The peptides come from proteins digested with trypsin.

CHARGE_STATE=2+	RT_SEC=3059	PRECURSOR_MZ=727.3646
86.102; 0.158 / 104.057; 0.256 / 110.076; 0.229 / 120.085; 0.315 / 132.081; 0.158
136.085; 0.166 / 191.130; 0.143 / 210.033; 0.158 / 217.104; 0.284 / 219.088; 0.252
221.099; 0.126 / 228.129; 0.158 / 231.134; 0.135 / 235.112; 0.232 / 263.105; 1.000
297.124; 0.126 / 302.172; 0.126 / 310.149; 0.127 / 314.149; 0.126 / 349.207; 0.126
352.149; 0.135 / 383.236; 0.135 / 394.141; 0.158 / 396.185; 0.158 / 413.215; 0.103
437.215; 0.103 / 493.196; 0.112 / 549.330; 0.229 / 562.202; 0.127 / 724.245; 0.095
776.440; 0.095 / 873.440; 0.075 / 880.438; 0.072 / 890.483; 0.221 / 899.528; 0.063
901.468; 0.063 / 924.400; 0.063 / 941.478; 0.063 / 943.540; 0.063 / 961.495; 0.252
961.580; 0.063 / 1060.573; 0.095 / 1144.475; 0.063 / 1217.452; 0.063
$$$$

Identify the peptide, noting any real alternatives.
FDMVANQVSLTTK
How sure: confident, 99%
Competing matches: nothing close

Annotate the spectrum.
b2 = 263.105; a1 = 120.085; y9 = 961.495; a2 = 235.112; y5 = 549.330; y8 = 890.483; int(QV) = 228.129; b3 = 394.141; y2-NH3 = 231.134; int(SLT) = 302.172; y3 = 349.207; b4 = 493.196; int(VANQ) = 413.215; y8-NH3(2+) = 437.215; y7 = 776.440; y10 = 1060.573; y8-NH3 = 873.440; y9-H2O = 943.540

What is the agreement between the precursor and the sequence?
The calculated m/z comes out at 727.3714, for an error of -9.4 ppm.

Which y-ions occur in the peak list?
y3, y5, y7, y8, y9 and y10.

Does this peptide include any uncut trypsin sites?
Zero missed sites.

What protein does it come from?
Amino acid ABC transporter substrate-binding protein (HG562_04725, A0AAE7P9K7, Helicobacter pylori), residues 92 to 104; number of other genes with the same peptide: 34.